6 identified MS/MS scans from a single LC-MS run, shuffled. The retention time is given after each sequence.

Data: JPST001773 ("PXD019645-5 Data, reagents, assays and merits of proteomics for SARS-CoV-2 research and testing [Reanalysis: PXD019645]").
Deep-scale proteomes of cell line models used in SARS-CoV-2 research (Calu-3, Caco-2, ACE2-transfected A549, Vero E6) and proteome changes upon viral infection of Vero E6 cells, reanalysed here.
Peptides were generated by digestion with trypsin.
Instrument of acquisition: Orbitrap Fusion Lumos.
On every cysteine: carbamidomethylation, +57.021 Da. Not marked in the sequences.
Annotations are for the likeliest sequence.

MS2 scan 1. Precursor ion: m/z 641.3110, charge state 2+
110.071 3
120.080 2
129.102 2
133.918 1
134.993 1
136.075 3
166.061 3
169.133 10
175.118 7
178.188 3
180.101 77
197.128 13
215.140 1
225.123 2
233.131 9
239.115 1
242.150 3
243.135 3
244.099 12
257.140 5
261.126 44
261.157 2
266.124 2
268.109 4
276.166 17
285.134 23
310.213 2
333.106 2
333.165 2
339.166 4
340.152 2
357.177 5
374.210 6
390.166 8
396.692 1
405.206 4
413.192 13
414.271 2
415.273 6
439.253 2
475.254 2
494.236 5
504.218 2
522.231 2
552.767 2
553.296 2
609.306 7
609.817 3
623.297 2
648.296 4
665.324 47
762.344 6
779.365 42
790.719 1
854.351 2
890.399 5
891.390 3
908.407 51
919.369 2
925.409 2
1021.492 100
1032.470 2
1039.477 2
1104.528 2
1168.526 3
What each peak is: [(136.075, "immonium Y"), (175.118, "y1"), (197.128, "b2-CH4SO"), (215.140, "int. IE-CO"), (225.123, "int. IE-H2O"), (233.131, "a2"), (243.135, "int. IE"), (261.126, "b2"), (276.166, "y2"), (310.213, "b3-CH4SO"), (333.165, "y5^2"), (339.166, "int. IEN-H2O"), (357.177, "int. IEN"), (374.210, "b3"), (390.166, "int. M(+15.99)IE"), (405.206, "y3"), (439.253, "b4-CH4SO"), (553.296, "b5-CH4SO"), (609.306, "prec-CH4SO^2"), (648.296, "y5-NH3"), (665.324, "y5"), (762.344, "y6-NH3"), (779.365, "y6"), (890.399, "y7-H2O"), (908.407, "y7"), (1021.492, "y8"), (1104.528, "y9-CH4SO"), (1168.526, "y9")]
Hits:
- LM(+15.99)IENPYETR (99%)
Recorded at 8.8 min

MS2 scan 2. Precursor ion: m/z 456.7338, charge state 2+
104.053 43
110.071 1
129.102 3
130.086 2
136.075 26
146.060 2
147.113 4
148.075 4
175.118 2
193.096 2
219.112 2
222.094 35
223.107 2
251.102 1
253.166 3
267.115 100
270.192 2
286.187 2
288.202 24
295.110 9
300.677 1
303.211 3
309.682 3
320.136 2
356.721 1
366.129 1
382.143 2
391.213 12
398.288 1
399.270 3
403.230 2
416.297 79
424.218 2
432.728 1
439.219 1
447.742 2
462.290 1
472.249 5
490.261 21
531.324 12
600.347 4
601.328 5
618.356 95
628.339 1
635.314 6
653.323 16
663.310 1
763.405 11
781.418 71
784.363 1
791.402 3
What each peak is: [(104.053, "immonium M"), (129.102, "y1-H2O"), (130.086, "y1-NH3"), (136.075, "immonium Y"), (147.113, "y1"), (223.107, "int. YS-CO"), (251.102, "int. YS"), (267.115, "a2"), (270.192, "int. LR"), (286.187, "y2-NH3"), (295.110, "b2"), (300.677, "y5-H2O^2"), (303.211, "y2"), (309.682, "y5^2"), (366.129, "int. YSD"), (382.143, "b3"), (391.213, "y6^2"), (398.288, "y3-H2O"), (399.270, "y3-NH3"), (416.297, "y3"), (472.249, "int. SDLR"), (531.324, "y4"), (600.347, "y5-H2O"), (601.328, "y5-NH3"), (618.356, "y5"), (763.405, "y6-H2O"), (781.418, "y6")]
Hits:
- MYSDLRK (99%)
Recorded at 3.3 min

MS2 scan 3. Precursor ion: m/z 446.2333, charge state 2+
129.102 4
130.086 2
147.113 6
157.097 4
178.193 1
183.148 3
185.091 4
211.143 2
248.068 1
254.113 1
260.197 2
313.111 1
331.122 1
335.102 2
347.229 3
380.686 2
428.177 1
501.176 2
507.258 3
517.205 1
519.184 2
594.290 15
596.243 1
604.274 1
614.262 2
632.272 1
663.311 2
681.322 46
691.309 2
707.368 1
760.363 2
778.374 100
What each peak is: [(129.102, "y1-H2O"), (130.086, "y1-NH3"), (147.113, "y1"), (157.097, "int. PS-CO"), (183.148, "a2"), (185.091, "int. PS"), (211.143, "b2"), (248.068, "int. SC"), (260.197, "y2"), (335.102, "int. SSC"), (347.229, "y3"), (380.686, "y7-H2O^2"), (507.258, "y4"), (519.184, "int. PSSCS"), (594.290, "y5"), (604.274, "a6"), (614.262, "b6-H2O"), (632.272, "b6"), (663.311, "y6-H2O"), (681.322, "y6"), (760.363, "y7-H2O"), (778.374, "y7")]
Hits:
- IPSSCSLK (99%)
Recorded at 4.5 min

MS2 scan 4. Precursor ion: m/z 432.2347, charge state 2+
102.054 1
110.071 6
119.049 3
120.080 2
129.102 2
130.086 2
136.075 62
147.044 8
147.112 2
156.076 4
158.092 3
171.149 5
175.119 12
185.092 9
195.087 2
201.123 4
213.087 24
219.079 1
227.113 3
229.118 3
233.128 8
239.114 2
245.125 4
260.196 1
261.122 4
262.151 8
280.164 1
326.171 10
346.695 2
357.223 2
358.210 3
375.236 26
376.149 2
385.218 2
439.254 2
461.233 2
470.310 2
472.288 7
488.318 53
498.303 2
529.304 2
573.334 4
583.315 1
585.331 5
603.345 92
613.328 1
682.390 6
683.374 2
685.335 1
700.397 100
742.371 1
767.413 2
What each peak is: [(136.075, "immonium Y"), (158.092, "y1-NH3"), (175.119, "y1"), (185.092, "int. PD-CO"), (201.123, "int. IS"), (213.087, "int. PD"), (229.118, "int. DI"), (233.128, "a2"), (245.125, "y2-NH3"), (261.122, "b2"), (262.151, "y2"), (326.171, "int. PDI"), (357.223, "y3-H2O"), (358.210, "y3-NH3"), (375.236, "y3"), (376.149, "b3"), (439.254, "int. PDII"), (470.310, "y4-H2O"), (488.318, "y4"), (585.331, "y5-H2O"), (603.345, "y5"), (682.390, "y6-H2O"), (683.374, "y6-NH3"), (700.397, "y6")]
Hits:
- YPDIISR (99%)
Recorded at 8.0 min

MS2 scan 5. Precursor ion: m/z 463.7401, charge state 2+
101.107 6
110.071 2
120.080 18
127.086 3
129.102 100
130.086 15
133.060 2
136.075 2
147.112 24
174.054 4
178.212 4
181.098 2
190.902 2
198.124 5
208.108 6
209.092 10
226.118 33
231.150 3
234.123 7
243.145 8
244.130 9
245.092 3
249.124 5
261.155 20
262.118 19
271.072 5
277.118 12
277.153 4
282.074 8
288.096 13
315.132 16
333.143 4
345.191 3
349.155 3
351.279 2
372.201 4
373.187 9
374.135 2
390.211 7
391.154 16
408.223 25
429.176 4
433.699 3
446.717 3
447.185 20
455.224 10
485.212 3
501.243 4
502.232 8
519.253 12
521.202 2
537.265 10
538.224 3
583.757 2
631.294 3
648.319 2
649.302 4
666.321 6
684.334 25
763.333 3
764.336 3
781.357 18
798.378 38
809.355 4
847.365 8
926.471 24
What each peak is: [(101.107, "a1"), (120.080, "immonium F"), (129.102, "y1-H2O"), (130.086, "y1-NH3"), (147.112, "y1"), (226.118, "b2-NH3"), (234.123, "int. NF-CO"), (243.145, "b2"), (244.130, "y2-NH3"), (249.124, "int. FE-CO"), (261.155, "y2"), (262.118, "int. NF"), (277.118, "int. FE"), (372.201, "b3-H2O"), (373.187, "b3-NH3"), (390.211, "b3"), (408.223, "y3"), (455.224, "prec-NH3^2"), (501.243, "b4-H2O"), (502.232, "b4-NH3"), (519.253, "b4"), (537.265, "y4"), (538.224, "int. NFEF"), (648.319, "b5-H2O"), (649.302, "b5-NH3"), (666.321, "b5"), (684.334, "y5"), (763.333, "b6-NH3"), (781.357, "y6-NH3"), (798.378, "y6"), (926.471, "prec")]
Hits:
- KNFEFNK (99%)
Recorded at 3.7 min

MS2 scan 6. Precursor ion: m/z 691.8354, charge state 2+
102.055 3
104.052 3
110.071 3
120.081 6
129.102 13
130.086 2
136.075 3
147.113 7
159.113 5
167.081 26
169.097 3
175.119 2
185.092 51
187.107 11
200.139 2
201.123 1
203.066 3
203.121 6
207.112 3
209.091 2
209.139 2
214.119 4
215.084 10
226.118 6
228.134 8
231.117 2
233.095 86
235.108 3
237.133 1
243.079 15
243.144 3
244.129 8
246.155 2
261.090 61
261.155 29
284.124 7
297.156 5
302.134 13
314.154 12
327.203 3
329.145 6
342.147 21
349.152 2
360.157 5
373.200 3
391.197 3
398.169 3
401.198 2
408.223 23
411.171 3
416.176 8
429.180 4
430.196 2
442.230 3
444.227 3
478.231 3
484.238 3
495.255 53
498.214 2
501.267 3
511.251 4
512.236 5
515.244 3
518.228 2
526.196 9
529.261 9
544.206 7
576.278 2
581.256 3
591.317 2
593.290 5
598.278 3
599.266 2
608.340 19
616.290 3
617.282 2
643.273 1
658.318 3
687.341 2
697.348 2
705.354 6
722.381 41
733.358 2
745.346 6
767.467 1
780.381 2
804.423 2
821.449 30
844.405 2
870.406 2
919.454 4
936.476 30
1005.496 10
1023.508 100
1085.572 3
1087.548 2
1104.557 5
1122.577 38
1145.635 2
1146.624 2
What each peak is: [(102.055, "a1"), (104.052, "immonium M"), (120.081, "immonium F"), (129.102, "y1-H2O"), (130.086, "y1-NH3"), (147.113, "y1"), (159.113, "int. VS-CO"), (169.097, "int. VS-H2O"), (187.107, "int. VS"), (200.139, "int. NL-CO"), (201.123, "int. LS"), (203.066, "int. SD"), (203.121, "int. MV-CO"), (207.112, "int. SF-CO"), (214.119, "int. VN"), (228.134, "int. NL"), (231.117, "int. MV"), (233.095, "a2"), (235.108, "int. SF"), (243.079, "b2-H2O"), (243.144, "y2-H2O"), (244.129, "y2-NH3"), (261.090, "b2"), (261.155, "y2"), (284.124, "int. VSD-H2O"), (302.134, "int. VSD"), (327.203, "int. VNL"), (329.145, "int. DVN"), (342.147, "b3-H2O"), (349.152, "int. SFN"), (360.157, "b3"), (391.197, "y3-NH3"), (408.223, "y3"), (416.176, "int. SDVN"), (429.180, "b4-H2O"), (442.230, "int. DVNL"), (478.231, "y4-NH3"), (495.255, "y4"), (544.206, "b5-H2O"), (591.317, "y5-NH3"), (608.340, "y5"), (643.273, "b6-H2O"), (705.354, "y6-NH3"), (722.381, "y6"), (804.423, "y7-NH3"), (821.449, "y7"), (870.406, "b8-H2O"), (919.454, "y8-NH3"), (936.476, "y8"), (1005.496, "y9-H2O"), (1023.508, "y9"), (1104.557, "y10-H2O"), (1122.577, "y10")]
Hits:
- EMVSDVNLSFNK (99%)
Recorded at 10.7 min